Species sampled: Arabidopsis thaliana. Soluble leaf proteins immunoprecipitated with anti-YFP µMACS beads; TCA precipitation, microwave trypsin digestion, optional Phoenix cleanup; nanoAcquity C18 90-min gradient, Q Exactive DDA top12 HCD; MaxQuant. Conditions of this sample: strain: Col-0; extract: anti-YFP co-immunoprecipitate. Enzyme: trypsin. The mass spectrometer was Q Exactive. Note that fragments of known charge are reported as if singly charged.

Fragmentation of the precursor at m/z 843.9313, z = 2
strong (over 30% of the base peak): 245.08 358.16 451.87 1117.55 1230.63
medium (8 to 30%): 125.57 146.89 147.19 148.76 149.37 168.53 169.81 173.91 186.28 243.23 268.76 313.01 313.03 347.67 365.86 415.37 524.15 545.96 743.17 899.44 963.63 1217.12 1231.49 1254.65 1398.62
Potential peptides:
- DEIVLDGNDIELVSR (confidence 90%)
Error: +0.5 ppm
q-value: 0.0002
Measured neutral mass: 1685.848 Da
Residues the ladder does not order: D1-E2, D6-R15
Peak identities: 1117.55 (y10), 1230.63 (y11), 245.08 (b2), 358.16 (b3)